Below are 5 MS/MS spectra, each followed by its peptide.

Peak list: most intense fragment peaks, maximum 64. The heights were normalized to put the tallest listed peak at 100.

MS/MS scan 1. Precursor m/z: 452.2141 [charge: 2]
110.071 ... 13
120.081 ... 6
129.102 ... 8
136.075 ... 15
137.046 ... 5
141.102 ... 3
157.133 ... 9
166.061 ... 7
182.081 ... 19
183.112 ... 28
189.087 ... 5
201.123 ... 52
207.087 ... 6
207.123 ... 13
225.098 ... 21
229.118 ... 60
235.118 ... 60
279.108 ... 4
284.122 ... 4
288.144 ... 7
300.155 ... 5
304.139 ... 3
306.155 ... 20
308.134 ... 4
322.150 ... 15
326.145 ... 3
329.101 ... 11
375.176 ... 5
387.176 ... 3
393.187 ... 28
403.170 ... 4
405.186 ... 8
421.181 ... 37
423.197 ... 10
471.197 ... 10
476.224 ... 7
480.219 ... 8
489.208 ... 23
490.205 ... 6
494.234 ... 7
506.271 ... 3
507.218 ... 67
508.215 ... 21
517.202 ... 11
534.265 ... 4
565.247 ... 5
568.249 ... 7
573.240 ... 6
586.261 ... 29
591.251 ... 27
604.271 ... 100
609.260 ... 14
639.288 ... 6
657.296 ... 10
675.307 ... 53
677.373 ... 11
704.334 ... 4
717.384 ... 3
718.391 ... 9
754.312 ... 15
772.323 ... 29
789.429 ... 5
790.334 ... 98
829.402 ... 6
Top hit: LDAPHSTY
Reliability: confident
Error: +0.3 ppm; Share of listed intensity explained: 74%; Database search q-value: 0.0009; From protein: Syntaxin-binding protein 2 (STXBP2, Q15833)
Fragment matches:
imm(H) 110.071
imm(Y) 136.075
y1 182.081
int. ST 189.087
a2 201.123
int. HS-H2O 207.087
int. PH-CO 207.123
int. HS 225.098
b2 229.118
int. PH 235.118
int. DAP 284.122
b3 300.155
int. PHS-H2O 304.139
int. APH 306.155
int. HST-H2O 308.134
int. PHS 322.150
int. HST 326.145
int. APHS 393.187
int. DAPH 421.181
int. PHST 423.197
y4-H2O 489.208
a5 506.271
y4 507.218
b5 534.265
y5-H2O 586.261
y5 604.271
y6-H2O 657.296
y6 675.307
b7-H2O 704.334
y7-H2O 772.323
y7 790.334

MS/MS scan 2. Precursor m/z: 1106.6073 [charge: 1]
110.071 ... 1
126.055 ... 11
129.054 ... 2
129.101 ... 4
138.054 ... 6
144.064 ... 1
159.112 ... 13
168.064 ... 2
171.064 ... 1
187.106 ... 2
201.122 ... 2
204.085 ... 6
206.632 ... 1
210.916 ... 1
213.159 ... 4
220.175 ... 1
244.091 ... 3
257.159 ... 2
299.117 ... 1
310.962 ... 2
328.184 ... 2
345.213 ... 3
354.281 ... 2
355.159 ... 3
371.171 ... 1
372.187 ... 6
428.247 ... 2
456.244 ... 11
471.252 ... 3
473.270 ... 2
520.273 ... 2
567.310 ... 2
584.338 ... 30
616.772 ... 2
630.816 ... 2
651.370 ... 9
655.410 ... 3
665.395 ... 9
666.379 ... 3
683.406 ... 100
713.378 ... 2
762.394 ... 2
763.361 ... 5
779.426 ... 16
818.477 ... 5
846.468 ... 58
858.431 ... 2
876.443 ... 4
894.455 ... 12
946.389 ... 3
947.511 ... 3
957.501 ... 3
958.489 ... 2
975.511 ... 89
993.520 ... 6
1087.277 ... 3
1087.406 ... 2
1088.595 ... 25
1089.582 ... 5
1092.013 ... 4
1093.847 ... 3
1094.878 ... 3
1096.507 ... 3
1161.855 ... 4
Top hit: VIDQKVYEI
Reliability: confident
Error: -1.7 ppm; Share of listed intensity explained: 79%; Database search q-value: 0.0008; From protein: Eukaryotic translation initiation factor 3 subunit L (EIF3L, Q9Y262)
Fragment matches:
b2 213.159
int. DQ 244.091
int. QK 257.159
b3 328.184
int. DQK 372.187
a4 428.247
b4 456.244
int. DQKV 471.252
int. KVYE 520.273
b5-NH3 567.310
b5 584.338
y5 651.370
a6 655.410
b6-H2O 665.395
b6-NH3 666.379
b6 683.406
y6-NH3 762.394
y6 779.426
a7 818.477
b7 846.468
y7-H2O 876.443
y7 894.455
a8 947.511
b8-H2O 957.501
b8-NH3 958.489
b8 975.511
parent-H2O 1088.595
parent-NH3 1089.582

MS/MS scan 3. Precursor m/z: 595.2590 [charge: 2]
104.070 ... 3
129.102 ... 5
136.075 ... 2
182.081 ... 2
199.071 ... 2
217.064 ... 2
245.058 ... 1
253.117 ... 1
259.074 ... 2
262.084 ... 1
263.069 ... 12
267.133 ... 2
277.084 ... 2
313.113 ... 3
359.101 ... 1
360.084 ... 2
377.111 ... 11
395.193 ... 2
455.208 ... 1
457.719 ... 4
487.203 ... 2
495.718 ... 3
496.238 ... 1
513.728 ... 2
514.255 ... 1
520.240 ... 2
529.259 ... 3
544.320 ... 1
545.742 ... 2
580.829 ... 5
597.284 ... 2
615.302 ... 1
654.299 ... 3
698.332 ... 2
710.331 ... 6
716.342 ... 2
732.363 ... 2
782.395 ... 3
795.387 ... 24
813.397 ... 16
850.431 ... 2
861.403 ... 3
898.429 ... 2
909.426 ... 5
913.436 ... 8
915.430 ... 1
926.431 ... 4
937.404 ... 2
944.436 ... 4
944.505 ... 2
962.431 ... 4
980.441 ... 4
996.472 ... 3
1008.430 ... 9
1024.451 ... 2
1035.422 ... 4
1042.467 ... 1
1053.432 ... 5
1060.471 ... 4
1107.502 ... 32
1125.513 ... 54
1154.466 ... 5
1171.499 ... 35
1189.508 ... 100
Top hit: EM[Oxidation]MKRNMAY
Reliability: fairly confident
Error: -4.6 ppm; Share of listed intensity explained: 35%; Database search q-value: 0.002; From protein: Cartilage-associated protein (CRTAP, O75718)
Fragment matches:
imm(Y) 136.075
y1 182.081
y2 253.117
b2-H2O 259.074
b2 277.084
b8-H2O^2 495.718
y5 654.299
y6 782.395
y7 913.436
b7 937.404
b8-CH4SO 944.436
a8 980.441
y8-CH4SO 996.472
b8 1008.430
y8 1060.471
parent 1189.508

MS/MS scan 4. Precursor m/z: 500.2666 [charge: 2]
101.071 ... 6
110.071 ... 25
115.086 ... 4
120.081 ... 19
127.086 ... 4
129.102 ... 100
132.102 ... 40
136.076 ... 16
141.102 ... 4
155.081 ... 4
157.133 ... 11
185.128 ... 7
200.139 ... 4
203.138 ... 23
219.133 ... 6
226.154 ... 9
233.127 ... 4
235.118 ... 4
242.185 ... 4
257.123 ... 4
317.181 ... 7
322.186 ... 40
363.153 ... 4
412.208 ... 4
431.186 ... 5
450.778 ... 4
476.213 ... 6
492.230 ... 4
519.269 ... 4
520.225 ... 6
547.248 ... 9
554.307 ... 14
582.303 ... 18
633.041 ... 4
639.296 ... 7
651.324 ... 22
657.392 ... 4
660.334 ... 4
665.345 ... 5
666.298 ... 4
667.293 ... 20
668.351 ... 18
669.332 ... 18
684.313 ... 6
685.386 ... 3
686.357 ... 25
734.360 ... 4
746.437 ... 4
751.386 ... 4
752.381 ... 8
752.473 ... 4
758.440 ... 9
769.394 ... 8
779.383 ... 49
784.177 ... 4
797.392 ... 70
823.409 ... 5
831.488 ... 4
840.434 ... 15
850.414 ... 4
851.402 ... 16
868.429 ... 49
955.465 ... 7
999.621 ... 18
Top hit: IAHPYSQAL
Reliability: confident
Error: +0.1 ppm; Share of listed intensity explained: 56%; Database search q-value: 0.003; From protein: Transcription elongation factor SPT6 (SUPT6H, Q7KZ85)
Fragment matches:
imm(Q) 101.071
imm(H) 110.071
y1 132.102
imm(Y) 136.076
a2 157.133
b2 185.128
y2 203.138
int. HP 235.118
b3 322.186
int. PYSQ 476.213
int. PYSQA 547.248
a5 554.307
b5 582.303
b6-H2O 651.324
y6-H2O 660.334
b6 669.332
a7 769.394
b7-H2O 779.383
b7 797.392
a8 840.434
b8-H2O 850.414
b8-NH3 851.402
b8 868.429

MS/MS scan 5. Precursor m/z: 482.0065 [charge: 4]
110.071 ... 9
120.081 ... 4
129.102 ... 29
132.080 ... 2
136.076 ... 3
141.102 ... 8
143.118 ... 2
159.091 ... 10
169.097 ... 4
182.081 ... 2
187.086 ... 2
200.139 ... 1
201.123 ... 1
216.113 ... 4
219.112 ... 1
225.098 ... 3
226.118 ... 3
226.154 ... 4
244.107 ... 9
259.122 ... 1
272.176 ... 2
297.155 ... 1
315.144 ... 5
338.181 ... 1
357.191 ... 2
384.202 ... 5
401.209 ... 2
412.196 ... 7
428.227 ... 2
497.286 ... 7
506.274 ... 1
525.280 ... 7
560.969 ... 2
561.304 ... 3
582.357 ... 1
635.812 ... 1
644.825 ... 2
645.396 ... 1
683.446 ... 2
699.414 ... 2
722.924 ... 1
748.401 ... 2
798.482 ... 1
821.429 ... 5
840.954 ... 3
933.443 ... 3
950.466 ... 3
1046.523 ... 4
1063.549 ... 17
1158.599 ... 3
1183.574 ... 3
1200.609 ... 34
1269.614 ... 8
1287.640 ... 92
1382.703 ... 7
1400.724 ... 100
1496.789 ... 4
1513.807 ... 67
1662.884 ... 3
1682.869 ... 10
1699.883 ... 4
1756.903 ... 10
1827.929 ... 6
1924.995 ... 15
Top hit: PAGWILSHLETYRRPE
Reliability: confident
Error: +0.7 ppm; Share of listed intensity explained: 86%; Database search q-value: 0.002; From protein: Cytochrome c oxidase subunit 8A, mitochondrial (COX8A, P10176)
Fragment matches:
imm(H) 110.071
imm(Y) 136.076
a2 141.102
imm(W) 159.091
b2 169.097
int. LS 201.123
int. GW-CO 216.113
int. SH 225.098
b3 226.118
int. GW 244.107
int. AGW 315.144
int. LSH 338.181
int. GWI 357.191
a4 384.202
y3 401.209
b4 412.196
int. AGWI 428.227
a5 497.286
b5 525.280
b14^3 560.969
y10-NH3^2 635.812
y12-H2O^2 748.401
y6 821.429
b14^2 840.954
y7-NH3 933.443
y7 950.466
y8-NH3 1046.523
y8 1063.549
y9-NH3 1183.574
y9 1200.609
y10 1287.640
y11-H2O 1382.703
y11 1400.724
y12-NH3 1496.789
y12 1513.807
b14-H2O 1662.884
y13-NH3 1682.869
y13 1699.883
y14 1756.903
y15 1827.929
parent 1924.995

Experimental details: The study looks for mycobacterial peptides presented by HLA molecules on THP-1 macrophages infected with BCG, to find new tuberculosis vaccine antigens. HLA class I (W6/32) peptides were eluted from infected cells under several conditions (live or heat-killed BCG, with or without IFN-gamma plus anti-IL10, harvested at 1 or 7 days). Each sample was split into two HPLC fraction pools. Undigested sample; no protease applied. Which instrument? Orbitrap Fusion Lumos.